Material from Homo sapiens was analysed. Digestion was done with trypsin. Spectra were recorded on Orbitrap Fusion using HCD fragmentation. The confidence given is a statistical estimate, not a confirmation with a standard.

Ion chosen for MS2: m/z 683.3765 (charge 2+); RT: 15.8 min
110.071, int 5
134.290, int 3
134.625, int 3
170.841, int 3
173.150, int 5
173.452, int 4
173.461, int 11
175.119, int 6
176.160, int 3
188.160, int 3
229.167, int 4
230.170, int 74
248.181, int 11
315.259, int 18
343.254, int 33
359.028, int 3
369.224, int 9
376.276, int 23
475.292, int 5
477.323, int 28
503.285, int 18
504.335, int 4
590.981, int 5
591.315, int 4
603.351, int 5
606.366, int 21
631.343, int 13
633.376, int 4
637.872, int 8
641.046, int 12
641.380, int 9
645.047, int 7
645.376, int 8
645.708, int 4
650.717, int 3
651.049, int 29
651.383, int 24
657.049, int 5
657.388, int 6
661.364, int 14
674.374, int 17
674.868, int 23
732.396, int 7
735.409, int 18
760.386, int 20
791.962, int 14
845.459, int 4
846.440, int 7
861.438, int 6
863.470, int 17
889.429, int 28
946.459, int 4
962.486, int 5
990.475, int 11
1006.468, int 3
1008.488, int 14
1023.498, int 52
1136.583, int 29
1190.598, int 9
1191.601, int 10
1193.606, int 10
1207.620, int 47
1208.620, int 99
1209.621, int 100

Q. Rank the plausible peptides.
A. (+229.16)-LC(+57.02)QEETK(+229.16), probability 99%

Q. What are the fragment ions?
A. 376.276 y1; 477.323 y2; 606.366 y3; 735.409 y4; 863.470 y5; 1023.498 y6; 343.254 b1; 503.285 b2; 631.343 b3; 760.386 b4; 889.429 b5; 990.475 b6; 845.459 y5-H2O; 846.440 y5-NH3; 1006.468 y6-NH3; 315.259 a1; 475.292 a2; 603.351 a3; 732.396 a4; 861.438 a5; 962.486 a6; 674.374 parent-H2O++; 674.868 parent-NH3++; 230.170 tag ion